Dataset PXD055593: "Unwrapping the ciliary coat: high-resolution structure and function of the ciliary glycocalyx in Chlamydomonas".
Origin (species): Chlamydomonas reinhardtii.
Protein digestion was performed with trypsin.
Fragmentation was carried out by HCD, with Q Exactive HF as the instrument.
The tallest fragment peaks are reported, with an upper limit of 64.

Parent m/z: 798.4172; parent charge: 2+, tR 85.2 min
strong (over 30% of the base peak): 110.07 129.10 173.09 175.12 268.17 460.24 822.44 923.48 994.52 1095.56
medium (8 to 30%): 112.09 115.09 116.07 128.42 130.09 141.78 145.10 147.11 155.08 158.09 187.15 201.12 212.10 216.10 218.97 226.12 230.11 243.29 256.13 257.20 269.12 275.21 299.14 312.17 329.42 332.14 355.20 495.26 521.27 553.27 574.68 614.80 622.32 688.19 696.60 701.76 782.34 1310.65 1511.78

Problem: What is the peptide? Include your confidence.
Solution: {"ATLSQTATSLTSTTGR": "99%"}

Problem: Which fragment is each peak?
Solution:
m/z 175.12: y1
m/z 923.48: y9
m/z 994.52: y10
m/z 1095.56: y11
m/z 268.17: b3-H2O
m/z 822.44: y8
m/z 173.09: b2
m/z 155.08: b2-H2O
m/z 1310.65: y13
m/z 216.10: int SQ
m/z 158.09: y1-NH3
m/z 145.10: a2
m/z 521.27: y5
m/z 622.32: y6
m/z 201.12: int LS
m/z 212.10: int QT-H2O
m/z 355.20: b4-H2O
m/z 230.11: int QT
m/z 112.09: imm(R-NH3)

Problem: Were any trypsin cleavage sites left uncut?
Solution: It has none.

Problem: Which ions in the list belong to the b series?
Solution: b2.

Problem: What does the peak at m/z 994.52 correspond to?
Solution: The annotation at m/z 994.52 is y10, which stands for the last 10 residues (ATSLTSTTGR), charge 1+.